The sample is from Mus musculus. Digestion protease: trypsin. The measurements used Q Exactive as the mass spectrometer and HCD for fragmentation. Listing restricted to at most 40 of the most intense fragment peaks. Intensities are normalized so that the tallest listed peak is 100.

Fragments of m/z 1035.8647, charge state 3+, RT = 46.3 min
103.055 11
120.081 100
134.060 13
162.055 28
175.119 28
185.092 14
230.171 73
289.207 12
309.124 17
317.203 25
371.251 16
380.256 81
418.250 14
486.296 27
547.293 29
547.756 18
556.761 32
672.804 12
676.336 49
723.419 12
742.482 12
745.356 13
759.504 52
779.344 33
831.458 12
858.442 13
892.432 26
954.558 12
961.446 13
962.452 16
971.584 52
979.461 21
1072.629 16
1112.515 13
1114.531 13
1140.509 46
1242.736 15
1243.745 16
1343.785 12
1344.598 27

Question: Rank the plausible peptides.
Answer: [TMT6plex]-STEECLSYFGVSETTGLTPDQVK[TMT6plex]R, probability 0.99

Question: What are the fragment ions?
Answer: y1+ at 175.119, y4+ at 759.504, y4++ at 380.256, y6+ at 971.584, y6++ at 486.296, y7+ at 1072.629, y9+ at 1242.736, y10+ at 1343.785, b1+ at 317.203, b2+ at 418.250, b3+ at 547.293, b4+ at 676.336, b5+ at 779.344, b6+ at 892.432, b7+ at 979.461, y4-NH3+ at 742.482, y6-NH3+ at 954.558, b7-H2O+ at 961.446, a1+ at 289.207, imm F at 120.081, tag ion at 230.171, y9+ isotope at 1243.745

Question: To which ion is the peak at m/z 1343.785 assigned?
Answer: The m/z 1343.785 peak is y10+, meaning the last 10 residues (TGLTPDQVKR), charge 1+.

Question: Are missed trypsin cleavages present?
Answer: Cleavage was missed after K23, for a total of 1.

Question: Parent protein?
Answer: Sarcoplasmic/endoplasmic reticulum calcium ATPase 1 (Atp2a1, Q8R429), residues 8 to 31.